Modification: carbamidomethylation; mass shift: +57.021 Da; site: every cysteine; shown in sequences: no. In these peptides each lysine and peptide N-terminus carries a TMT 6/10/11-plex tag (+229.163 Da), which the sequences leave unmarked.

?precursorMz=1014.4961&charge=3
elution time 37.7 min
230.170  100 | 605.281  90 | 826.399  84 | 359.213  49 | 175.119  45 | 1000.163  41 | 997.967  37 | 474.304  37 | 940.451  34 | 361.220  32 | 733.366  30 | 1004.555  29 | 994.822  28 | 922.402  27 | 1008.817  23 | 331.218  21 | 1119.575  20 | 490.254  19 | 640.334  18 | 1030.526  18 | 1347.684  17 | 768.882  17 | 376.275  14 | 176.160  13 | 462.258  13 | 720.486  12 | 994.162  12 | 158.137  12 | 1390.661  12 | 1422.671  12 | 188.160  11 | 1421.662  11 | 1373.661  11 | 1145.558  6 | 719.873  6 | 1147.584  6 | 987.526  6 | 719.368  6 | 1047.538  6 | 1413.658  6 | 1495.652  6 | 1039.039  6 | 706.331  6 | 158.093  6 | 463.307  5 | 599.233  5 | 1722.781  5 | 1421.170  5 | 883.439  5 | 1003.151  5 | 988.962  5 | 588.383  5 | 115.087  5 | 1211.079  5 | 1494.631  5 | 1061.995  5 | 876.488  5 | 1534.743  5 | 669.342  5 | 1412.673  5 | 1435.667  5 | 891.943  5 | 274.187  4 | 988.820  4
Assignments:
175.119,y1+ +R
274.187,y2+ +V
361.220,y3+ +S
474.304,y4+ +L
359.213,b1+ +E
490.254,b2+ +M
605.281,b3+ +D
706.331,b4+ +T
922.402,b6+ +SE
640.334,b7++ +K
733.366,b9++ +GE
768.882,b10++ +A
826.399,b11++ +D
940.451,b13++ +LD
997.967,b14++ +D
1061.995,b15++ +Q
158.093,y1-NH3+
1030.526,y9-NH3+
1145.558,y10-NH3+
1373.661,y12-NH3+
988.962,b14-H2O++
331.218,a1+
462.258,a2+
1008.817,p-NH3+++
230.170,whole tag
What it could be:
1) EMDTSEKGEADLDDQSSN[Deamidated]RLSVR (confidence 0.55)
2) EMDTSEKGEADLDDQ[Deamidated]SSNRLSVR (confidence 0.20)
3) something else (confidence 0.25)
Observed mass: 3040.466 Da

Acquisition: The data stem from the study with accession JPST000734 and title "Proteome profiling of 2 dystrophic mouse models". The sample derives from Mus musculus. Recorded for this sample: strain: C57BL/6 background; material: tibialis anterior muscle; health: mixed: healthy and Duchenne muscular dystrophy models; multiplexed genotypes: wild type, mdx, mdx52 (3 mice each); fraction: IEF fraction 07. Digestion was done with trypsin. Instrument and fragmentation method: Q Exactive, HCD.